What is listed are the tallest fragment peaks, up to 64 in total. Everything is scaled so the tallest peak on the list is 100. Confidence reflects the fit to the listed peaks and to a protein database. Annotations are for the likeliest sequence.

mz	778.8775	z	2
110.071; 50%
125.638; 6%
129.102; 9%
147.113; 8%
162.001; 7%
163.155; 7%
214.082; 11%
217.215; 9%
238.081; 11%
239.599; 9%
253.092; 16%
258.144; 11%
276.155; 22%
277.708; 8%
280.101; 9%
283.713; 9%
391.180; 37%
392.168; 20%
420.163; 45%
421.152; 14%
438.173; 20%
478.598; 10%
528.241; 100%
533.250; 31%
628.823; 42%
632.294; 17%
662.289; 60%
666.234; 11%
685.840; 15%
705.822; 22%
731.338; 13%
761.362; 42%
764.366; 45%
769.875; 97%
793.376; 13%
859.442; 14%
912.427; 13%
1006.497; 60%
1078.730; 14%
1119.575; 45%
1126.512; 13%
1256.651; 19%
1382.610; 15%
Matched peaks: Imm-H = 110.071; y1-H2O = 129.102; y1 = 147.113; int(HD) = 253.092; y2-H2O = 258.144; y2 = 276.155; y3 = 391.180; b3-H2O = 420.163; b3-NH3 = 421.152; b3 = 438.173; y4 = 528.241; b4-H2O = 533.250; y10++ = 628.823; b10-H2O++ = 632.294; b5-H2O = 662.289; y11++ = 685.840; b11++ = 705.822; y6 = 764.366; prec-H2O++ = 769.875; b6 = 793.376; y7-H2O = 859.442; b7-H2O = 912.427; y8 = 1006.497; y9 = 1119.575; y10 = 1256.651
Ranked matches:
1. [+57.0215]-ENHLEIHVHDEK: 45%
2. E[+57.0215]NHLEIHVHDEK: 45%
Source protein: Cytosol aminopeptidase (pepA, O25294) | Protein's organism: Helicobacter pylori

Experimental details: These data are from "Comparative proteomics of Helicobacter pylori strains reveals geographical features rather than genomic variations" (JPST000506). Peptides were generated by digestion with trypsin.